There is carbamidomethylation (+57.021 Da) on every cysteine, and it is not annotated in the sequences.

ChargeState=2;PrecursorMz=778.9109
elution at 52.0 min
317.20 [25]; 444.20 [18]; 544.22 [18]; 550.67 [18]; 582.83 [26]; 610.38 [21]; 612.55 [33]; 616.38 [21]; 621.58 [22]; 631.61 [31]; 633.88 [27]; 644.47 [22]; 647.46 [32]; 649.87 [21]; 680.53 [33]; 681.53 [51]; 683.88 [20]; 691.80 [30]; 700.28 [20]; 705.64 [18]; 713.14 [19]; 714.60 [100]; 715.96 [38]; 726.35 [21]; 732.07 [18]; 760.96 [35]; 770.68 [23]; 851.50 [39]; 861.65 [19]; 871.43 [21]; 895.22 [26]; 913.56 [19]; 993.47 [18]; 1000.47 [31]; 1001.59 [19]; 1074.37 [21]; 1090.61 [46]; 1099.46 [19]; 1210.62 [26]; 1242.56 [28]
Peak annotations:
644.47 → y6+
913.56 → b8+
1000.47 → b9+
1210.62 → b11+
1001.59 → b9+ iso1
Possible sequences:
1) LEKPETQSSPITVQ (long shot)
Observed mass: 1555.807 Da

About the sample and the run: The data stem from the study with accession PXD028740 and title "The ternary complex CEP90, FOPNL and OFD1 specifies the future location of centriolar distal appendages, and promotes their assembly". The sample was prepared from Homo sapiens. Sample details: strain: HEK293 Flp-In T-REx; material: centrosome-nucleus complexes; extract: streptavidin pull-down (BioID). The protease used was trypsin. Spectra were recorded on Orbitrap Fusion using CID fragmentation. Fragment masses are of low resolution, good to about 0.5 m/z.